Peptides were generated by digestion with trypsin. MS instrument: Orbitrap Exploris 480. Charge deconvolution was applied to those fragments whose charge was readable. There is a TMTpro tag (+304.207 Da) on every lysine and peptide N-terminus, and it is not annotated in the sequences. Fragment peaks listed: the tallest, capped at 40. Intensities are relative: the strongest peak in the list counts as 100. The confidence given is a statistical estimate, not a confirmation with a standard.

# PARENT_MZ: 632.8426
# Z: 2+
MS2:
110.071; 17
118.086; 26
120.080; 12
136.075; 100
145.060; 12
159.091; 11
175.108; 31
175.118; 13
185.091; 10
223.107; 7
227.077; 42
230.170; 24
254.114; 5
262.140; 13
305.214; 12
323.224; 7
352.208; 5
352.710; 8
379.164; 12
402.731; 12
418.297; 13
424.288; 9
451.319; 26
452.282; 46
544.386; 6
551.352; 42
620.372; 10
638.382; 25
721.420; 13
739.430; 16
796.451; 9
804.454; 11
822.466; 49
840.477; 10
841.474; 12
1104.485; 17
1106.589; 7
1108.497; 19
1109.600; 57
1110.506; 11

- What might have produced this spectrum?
  FVSTTYSGV, high, 99%

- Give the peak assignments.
  - y1+, 118.09
- y2+, 175.11
- y3+, 262.14
- b1+, 452.28
- b2+, 551.35
- b3+, 638.38
- b4+, 739.43
- b5+, 840.48
- b3-H2O+, 620.37
- b4-H2O+, 721.42
- b5-H2O+, 822.47
- a1+, 424.29
- internal SG, 145.06
- Imm-F, 120.08
- Imm-Y, 136.08
- intact tag, 305.21

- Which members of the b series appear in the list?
  b1, b2, b3, b4 and b5.

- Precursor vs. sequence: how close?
  From the calculated m/z, 632.8409, an error of +2.8 ppm follows.